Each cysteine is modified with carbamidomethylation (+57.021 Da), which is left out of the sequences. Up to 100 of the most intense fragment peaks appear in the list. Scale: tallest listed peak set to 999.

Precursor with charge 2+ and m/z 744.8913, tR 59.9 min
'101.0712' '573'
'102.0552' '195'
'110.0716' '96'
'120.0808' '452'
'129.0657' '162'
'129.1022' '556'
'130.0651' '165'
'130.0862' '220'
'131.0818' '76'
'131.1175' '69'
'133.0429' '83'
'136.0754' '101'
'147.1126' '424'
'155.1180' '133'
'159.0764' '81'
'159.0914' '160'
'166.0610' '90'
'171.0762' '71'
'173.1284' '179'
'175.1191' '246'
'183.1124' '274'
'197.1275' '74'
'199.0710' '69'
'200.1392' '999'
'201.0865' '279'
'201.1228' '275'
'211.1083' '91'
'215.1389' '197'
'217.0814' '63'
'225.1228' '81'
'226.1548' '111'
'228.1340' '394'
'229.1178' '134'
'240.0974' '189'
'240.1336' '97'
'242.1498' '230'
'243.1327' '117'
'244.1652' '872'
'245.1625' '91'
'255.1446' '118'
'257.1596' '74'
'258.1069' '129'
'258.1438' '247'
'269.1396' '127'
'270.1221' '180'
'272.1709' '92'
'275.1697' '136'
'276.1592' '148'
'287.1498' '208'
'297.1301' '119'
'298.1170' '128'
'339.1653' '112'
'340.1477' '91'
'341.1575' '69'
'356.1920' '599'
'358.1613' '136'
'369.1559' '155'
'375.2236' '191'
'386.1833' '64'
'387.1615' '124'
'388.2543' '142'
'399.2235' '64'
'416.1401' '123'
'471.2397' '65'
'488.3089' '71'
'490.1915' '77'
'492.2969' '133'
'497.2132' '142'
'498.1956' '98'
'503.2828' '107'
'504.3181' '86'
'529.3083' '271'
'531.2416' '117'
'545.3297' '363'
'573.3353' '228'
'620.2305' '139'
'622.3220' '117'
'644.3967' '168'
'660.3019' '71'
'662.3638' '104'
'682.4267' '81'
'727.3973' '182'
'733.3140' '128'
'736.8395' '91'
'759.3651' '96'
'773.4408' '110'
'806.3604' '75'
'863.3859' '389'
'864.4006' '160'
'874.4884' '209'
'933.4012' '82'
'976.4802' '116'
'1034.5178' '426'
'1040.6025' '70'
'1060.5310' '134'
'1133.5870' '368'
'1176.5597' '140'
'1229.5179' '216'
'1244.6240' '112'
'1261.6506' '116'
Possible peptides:
* NLQVCTEVGLVEK | 0.99
Chemical formula: C63H109N17O22S; Monoisotopic mass: 1487.7654 Da; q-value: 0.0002
Peak assignments:
Q immonium	101.0712
E immonium	102.0552
y1-H2O	129.1022
y1-NH3	130.0862
C(cam) immonium	133.0429
y1	147.1126
a2	200.1392
b2-NH3	211.1083
b2	228.1340
y2-H2O	258.1438
b3-NH3	339.1653
b3	356.1920
y3	375.2236
int. EVGL	399.2235
y4	488.3089
y5	545.3297
y11-H2O²⁺	622.3220
y6	644.3967
y7	773.4408
y8	874.4884
y9	1034.5178
y10	1133.5870
y11-NH3	1244.6240
y11	1261.6506

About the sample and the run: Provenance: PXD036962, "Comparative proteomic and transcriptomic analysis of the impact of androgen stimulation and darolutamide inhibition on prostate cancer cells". The sample under study is from Homo sapiens. Experimental condition: strain: VCaP; material: prostate cancer cell line. Protease used: trypsin. The mass spectrometer used was Q Exactive Plus, with HCD as the fragmentation method.